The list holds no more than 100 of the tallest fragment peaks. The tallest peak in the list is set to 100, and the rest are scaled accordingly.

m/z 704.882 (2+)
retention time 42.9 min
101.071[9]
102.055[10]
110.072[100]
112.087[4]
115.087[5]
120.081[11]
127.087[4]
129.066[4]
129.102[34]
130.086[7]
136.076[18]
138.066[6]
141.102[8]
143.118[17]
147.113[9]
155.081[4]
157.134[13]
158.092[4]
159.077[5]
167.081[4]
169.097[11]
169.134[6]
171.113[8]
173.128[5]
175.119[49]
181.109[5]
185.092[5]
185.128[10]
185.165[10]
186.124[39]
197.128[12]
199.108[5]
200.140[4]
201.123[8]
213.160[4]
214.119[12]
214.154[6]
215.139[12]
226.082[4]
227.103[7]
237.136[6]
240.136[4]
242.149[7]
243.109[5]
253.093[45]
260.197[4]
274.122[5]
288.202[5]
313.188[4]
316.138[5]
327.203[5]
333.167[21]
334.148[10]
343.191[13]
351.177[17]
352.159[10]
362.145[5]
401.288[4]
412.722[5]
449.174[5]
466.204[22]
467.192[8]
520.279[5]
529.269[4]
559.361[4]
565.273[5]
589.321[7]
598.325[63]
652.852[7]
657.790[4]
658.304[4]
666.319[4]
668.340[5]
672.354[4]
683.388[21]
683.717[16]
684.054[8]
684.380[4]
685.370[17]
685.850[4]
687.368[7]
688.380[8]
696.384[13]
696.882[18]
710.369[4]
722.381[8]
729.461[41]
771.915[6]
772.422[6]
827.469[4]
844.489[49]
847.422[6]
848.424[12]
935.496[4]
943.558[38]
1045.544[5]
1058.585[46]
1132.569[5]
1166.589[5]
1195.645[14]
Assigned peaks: 175.119 = y1 +R | 288.202 = y2 +I | 401.288 = y3 +L | 729.461 = y6 +SLQ | 844.489 = y7 +D | 943.558 = y8 +V | 1058.585 = y9 +D | 1195.645 = y10 +H | 598.325 = y10^2 | 214.119 = b2 +NV | 351.177 = b3 +H | 466.204 = b4 +D | 565.273 = b5 +V | 158.092 = y1-NH3 | 827.469 = y7-NH3 | 589.321 = y10-H2O^2 | 333.167 = b3-H2O | 334.148 = b3-NH3 | 449.174 = b4-NH3 | 186.124 = a2 | 173.128 = int SL-CO | 201.123 = int SL | 214.154 = int LQ-CO | 237.136 = int VH | 242.149 = int LQ | 253.093 = int HD | 352.159 = int VHD | 467.192 = int HDVD | 101.071 = Q immonium | 110.072 = H immonium | 112.087 = R-NH3 immonium
Best candidate: NVHDVDSLQLIR
Assignment confidence: 0.99
Modified residues: none; Theoretical neutral mass: 1407.7470 Da; Backbone bonds with an ion: 8 of 11; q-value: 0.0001; Measured neutral mass: 1407.749 Da; Order taken from the database: N1-V2, S7-Q9

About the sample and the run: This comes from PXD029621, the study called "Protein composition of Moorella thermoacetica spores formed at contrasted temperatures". Organism of origin: Moorella thermoacetica ATCC 39073. Sample conditions: strain: ATCC 39073; material: spores; treatment: sporulation at 55 °C; medium: meat liver agar; extract: total spore protein extract. Protein cleavage by trypsin. Setup: Exactive Plus, HCD.